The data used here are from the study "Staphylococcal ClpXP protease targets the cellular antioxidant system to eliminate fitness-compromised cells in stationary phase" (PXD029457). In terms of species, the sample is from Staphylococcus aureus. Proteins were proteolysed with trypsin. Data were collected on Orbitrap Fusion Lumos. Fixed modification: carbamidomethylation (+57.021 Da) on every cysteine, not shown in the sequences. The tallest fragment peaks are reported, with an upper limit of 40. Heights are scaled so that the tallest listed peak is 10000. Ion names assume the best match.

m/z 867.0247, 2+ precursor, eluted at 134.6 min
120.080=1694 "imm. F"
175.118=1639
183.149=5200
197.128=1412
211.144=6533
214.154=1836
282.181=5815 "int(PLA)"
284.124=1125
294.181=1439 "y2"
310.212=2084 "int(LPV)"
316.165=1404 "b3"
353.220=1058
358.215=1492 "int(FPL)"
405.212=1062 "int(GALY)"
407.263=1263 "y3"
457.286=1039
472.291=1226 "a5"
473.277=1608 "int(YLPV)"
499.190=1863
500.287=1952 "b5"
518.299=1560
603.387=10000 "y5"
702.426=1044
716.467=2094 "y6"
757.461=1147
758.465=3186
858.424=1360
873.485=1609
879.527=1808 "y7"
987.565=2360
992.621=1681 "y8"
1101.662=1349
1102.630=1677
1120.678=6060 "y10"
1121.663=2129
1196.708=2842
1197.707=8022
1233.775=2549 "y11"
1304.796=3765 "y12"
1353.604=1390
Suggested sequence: AFPLAIGALYLPVIFK
Probability correct: 99%
Modified residues: none | Order not shown by the fragments: A1-P3, G7-A8, P12-V13, F15-K16